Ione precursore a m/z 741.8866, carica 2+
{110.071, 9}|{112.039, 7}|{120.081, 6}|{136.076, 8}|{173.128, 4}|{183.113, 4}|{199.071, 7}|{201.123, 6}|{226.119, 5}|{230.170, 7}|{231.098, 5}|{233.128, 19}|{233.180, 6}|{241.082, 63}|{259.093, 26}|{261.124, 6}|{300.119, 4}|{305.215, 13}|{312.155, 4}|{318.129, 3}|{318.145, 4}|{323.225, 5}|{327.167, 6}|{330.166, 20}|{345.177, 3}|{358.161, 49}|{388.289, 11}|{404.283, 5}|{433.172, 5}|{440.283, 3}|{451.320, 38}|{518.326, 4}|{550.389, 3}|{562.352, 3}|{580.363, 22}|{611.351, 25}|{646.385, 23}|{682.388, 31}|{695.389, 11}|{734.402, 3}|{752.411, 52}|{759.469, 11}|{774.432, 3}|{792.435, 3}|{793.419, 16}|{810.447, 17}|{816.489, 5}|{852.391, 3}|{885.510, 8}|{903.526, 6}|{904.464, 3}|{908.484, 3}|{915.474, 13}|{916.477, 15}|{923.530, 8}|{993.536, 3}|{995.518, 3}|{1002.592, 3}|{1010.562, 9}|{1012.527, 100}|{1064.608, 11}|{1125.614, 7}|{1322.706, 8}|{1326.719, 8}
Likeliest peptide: (ac)-SEVLPYGDEK(tmtpro)
Estimated confidence: 99%
Not ruled out: none
Elemental formula: C60[13C]7H104N12[15N]2O23 | Precursor mass error: +0.8 ppm | Share of listed intensity explained: 60% | Cleavages seen: 8 of 9 | Neutral mass: 1481.759 Da
Peak assignments: 136.076: imm Y; 231.098: a2; 233.128: PY-CO internal; 241.082: b2-H2O; 259.093: b2; 261.124: PY internal; 305.215: tag ion; 318.145: PYG internal; 330.166: a3; 358.161: b3; 433.172: PYGD internal; 451.320: y1; 562.352: y2-H2O; 580.363: y2; 695.389: y3; 734.402: y4-H2O; 752.411: y4; 915.474: y5; 916.477: y5 isotope; 1012.527: y6; 1125.614: y7

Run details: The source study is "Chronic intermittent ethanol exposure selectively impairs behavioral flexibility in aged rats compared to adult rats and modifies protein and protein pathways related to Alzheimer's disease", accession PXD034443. Source organism: Rattus norvegicus. Sample details: material: hippocampus; time: aged (70 weeks old at start); tmt mix: ethanol gavage and water gavage rats; fraction: 8. The enzyme used for digestion was trypsin. These spectra were measured on Q Exactive HF.